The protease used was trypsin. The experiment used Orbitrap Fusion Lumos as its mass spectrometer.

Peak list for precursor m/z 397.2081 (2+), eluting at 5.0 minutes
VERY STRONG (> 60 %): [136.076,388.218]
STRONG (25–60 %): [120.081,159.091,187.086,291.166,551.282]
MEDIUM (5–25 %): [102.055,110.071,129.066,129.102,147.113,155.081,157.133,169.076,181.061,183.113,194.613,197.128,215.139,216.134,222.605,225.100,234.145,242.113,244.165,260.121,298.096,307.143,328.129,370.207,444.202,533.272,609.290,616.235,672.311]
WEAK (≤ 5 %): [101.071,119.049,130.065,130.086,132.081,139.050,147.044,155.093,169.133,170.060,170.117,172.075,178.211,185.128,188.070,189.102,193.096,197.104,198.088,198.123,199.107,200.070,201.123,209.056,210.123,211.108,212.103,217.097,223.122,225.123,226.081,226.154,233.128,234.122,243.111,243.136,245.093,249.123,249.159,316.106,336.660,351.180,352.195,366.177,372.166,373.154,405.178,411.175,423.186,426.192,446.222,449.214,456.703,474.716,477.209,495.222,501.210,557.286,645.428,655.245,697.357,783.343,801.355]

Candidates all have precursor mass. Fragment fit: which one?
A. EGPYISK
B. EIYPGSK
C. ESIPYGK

Final answer: B, EIYPGSK. A count of matched b and y ions gives 2 for A, 7 for B and 1 for C.

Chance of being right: 99%
Annotation: imm Y 136.08 | y4 388.22 | y5 551.28 | y3 291.17 | a2 215.14 | y2 234.15 | y1-H2O 129.10 | y1 147.11 | y4-H2O 370.21 | internal-PGS 242.11 | y5-H2O 533.27 | y4^2 194.61 | y2-H2O 216.13 | internal-PG 155.08 | a1 102.06 | y1-NH3 130.09 | b2 243.14 | b2-H2O 225.12 | internal-YPGS 405.18